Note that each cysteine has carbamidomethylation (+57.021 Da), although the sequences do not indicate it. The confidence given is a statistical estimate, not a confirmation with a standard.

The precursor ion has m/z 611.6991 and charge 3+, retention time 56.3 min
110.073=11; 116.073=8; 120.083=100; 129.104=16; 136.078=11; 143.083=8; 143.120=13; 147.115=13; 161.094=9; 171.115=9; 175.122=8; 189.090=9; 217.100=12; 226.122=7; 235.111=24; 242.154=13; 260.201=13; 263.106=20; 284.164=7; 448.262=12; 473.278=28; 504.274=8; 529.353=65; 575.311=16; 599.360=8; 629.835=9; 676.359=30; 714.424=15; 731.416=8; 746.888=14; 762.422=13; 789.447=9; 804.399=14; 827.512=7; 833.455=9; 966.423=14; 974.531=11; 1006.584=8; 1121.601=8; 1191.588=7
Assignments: y1 +K = 147.115 | y5 = 473.278 | y7 +LQ = 714.424 | y8 +I = 827.512 | b2 +ST = 189.090 | b9 = 1006.584 | y1-H2O = 129.104 | b3-H2O = 284.164 | a2 = 161.094 | Imm-H = 110.073
Interpretation: STLLQHLNVILQPTAGK
Confidence in the match: 90%
Alternatives: none in contention
Modifications: none | Molecular formula: C82H141N23O24 | Bonds covered: 5 of 16 | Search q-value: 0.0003 | From protein: Energy-coupling factor transporter ATP-binding protein EcfA2 (ecfAB, A0A1D2KUS5) | Order not shown by the fragments: S1-T2, L3-V9, L11-Q12, P13-G16

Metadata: Recorded for this sample: material: bacterial cells; medium: meat simulation medium; time: exponential growth phase. The sample was digested using trypsin. Instrument: Q Exactive HF-X (fragmentation by HCD).